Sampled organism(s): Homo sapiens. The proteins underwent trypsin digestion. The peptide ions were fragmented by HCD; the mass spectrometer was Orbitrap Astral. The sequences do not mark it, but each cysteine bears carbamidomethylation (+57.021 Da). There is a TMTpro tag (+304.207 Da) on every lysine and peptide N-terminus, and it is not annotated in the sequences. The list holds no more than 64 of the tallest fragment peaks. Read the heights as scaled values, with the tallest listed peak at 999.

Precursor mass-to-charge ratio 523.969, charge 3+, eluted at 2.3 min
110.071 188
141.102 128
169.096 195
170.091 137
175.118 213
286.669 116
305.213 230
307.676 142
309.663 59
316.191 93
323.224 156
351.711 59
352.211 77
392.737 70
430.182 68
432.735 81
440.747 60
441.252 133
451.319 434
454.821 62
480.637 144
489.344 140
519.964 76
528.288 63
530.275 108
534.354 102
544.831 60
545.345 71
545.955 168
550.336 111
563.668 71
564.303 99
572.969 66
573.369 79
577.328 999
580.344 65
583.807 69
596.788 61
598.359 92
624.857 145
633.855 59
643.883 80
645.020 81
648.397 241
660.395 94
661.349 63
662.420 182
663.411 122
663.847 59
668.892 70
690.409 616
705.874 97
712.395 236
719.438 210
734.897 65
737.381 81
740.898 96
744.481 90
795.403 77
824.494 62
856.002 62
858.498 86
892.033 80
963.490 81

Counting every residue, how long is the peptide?
Peptide length = 9 residues.

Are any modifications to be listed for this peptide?
Yes. What should be reported: oxidation on M8.

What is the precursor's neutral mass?
That works out to 1568.885 Da: (m/z − 1.00728) × 3.

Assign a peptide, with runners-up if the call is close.
TGNLPANM[Oxidation]K (confidence 0.98)

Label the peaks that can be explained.
y1 +K 451.319, y2 +M[Oxidation] 598.359, y3 +N 712.395, y5^2 +PA 440.747, b3 +TGN 577.328, b4 +L 690.409, b6 +PA 858.498, y2-CH4SO 534.354, y2-H2O 580.344, y3-CH4SO 648.397, y4-CH4SO 719.438, whole tag 305.213

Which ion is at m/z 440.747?
The ion y5^2 accounts for m/z 440.747: the last 5 residues (PANMK), charge 2+.

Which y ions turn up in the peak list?
y1, y2, y3 and y5.

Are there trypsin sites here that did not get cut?
There are none.

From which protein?
Receptor-type tyrosine-protein phosphatase alpha (PTPRA, P18433), residues 552 to 560 (not unique: other genes encoding it, 1).